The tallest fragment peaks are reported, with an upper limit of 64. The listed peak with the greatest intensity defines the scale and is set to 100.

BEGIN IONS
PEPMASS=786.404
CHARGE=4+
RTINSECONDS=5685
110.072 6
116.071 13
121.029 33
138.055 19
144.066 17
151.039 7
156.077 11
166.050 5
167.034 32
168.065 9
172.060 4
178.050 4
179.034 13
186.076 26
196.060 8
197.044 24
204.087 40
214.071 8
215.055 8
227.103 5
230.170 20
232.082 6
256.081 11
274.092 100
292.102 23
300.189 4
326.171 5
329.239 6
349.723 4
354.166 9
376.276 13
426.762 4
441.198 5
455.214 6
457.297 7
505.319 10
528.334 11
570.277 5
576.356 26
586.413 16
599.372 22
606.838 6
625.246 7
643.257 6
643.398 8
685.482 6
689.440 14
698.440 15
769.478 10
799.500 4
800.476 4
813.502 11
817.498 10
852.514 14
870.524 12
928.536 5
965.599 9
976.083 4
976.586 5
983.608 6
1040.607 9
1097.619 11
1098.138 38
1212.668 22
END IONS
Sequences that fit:
#1 (+229.16)-VQAAVATIPTSK(+229.16)PVEEP, carrying O-linked sugar of composition HexNAc1Hex1NeuAc2 (+947.323 Da) at an undetermined site - 0.90
Observed mass: 3141.587 Da
Peak assignments: 116.071 = y1 | 138.055 = HexNAc fragment oxonium | 144.066 = HexNAc fragment oxonium | 168.065 = HexNAc-2H2O oxonium | 186.076 = HexNAc-H2O oxonium | 204.087 = HexNAc oxonium | 227.103 = y2-18 | 230.170 = intact tag | 274.092 = NeuAc-H2O oxonium | 292.102 = NeuAc oxonium | 326.171 = internal PVE | 329.239 = b1 | 455.214 = y4-18 | 457.297 = b2 | 528.334 = b3 | 570.277 = y5 | 599.372 = b4 | 606.838 = y9(2+) | 643.398 = internal PTSK(+229.16) | 698.440 = b5 | 769.478 = b6 | 813.502 = b12(2+) | 852.514 = b7-18 | 870.524 = b7 | 965.599 = b8-18 | 976.083 = b15(2+) | 976.586 = b15(2+) 13C | 983.608 = b8 | 1040.607 = b16(2+) | 1098.138 = Y0(2+) | 1212.668 = y9

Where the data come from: The biological source of the sample is Canis lupus familiaris. Cerebrospinal fluid proteomes of healthy dogs, dogs with idiopathic epilepsy with or without antiepileptic medication, and dogs with seizures due to structural brain abnormalities were compared. Individual samples were TMT-labelled and multiplexed with a pooled internal standard. Conditions of this sample: material: cerebrospinal fluid. The sample was digested using trypsin. The mass spectrometer used for acquisition was Q Exactive Plus.